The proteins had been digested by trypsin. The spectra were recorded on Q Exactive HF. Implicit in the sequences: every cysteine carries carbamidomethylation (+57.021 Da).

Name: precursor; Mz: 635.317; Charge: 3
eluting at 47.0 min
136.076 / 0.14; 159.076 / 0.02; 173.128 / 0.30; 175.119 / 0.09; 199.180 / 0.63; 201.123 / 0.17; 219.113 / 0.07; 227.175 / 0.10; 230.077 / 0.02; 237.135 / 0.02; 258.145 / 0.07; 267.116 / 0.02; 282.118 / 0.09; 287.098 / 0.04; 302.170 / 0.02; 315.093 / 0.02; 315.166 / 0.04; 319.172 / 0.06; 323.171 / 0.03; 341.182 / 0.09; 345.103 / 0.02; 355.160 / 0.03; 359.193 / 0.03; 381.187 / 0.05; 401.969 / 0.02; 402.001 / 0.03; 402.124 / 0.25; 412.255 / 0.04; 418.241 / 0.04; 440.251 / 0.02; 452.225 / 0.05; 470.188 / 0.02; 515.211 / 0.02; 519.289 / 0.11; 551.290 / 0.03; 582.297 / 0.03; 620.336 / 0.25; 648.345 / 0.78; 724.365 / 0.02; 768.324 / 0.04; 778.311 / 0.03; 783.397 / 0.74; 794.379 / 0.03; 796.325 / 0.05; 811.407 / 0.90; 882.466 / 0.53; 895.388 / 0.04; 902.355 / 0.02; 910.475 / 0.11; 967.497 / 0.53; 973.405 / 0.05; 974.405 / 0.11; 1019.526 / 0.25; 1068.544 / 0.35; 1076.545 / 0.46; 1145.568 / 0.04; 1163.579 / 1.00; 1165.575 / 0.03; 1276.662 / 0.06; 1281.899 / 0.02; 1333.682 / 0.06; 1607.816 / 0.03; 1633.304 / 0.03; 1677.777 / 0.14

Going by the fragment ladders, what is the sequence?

For the precursor at m/z 635.317 in charge state 3+, the neutral mass is 1902.929 Da.

Starting from water plus a proton (19.018), the y series reads from the C-terminus:
y1 175.119: +156.101 = R
y3 319.172: +144.053 = a gap, perhaps G + S
y4 418.241: +99.069 = V
y5 519.289: +101.048 = T
y6 620.336: +101.047 = T
y7 783.397: +163.061 = Y
y8 882.466: +99.069 = V
y9 1019.526: +137.060 = H
y10 1076.545: +57.019 = G
y11 1163.579: +87.034 = S
y12 1276.662: +113.083 = L/I
y13 1333.682: +57.020 = G
y ion 1677.777: +344.095 = a gap that this step does not resolve
Delta (MH+ - last y): 226.16 = possibly L/I + L/I

Partial sequence: <gap 226.16><gap 344.095>GLSGHVYTTV<gap 144.053>R. L stands for leucine or isoleucine, which have the same mass.

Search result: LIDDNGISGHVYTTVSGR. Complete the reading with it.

The gap of 226.16 is LI, calculated 226.168.
The gap of 344.095 is DDN, calculated 344.097.
The gap of 144.053 is SG, calculated 144.053.
Its calculated mass is 1902.944 Da, and the precursor gives 1902.929.

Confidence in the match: 90%
Identified fragments: 1163.58: y11+ | 783.40: y7+ | 199.18: a2+ | 882.47: y8+ | 1076.55: y10+ | 173.13: internal-IS-CO | 620.34: y6+ | 402.12: internal-DDNG | 1019.53: y9+ | 201.12: internal-IS | 1677.78: y16+ | 136.08: Y immonium | 519.29: y5+ | 227.18: b2+ | 175.12: y1+ | 282.12: internal-SGH | 258.15: internal-GIS | 319.17: y3+ | 1333.68: y13+ | 1276.66: y12+ | 381.19: internal-SGHV | 315.17: internal-GISG | 1145.57: y11-H2O+ | 287.10: internal-DNG | 418.24: y4+ | 582.30: y11++ | 230.08: internal-DN | 724.37: y14++ | 302.17: internal-TTV | 345.10: internal-DDN | 237.14: internal-HV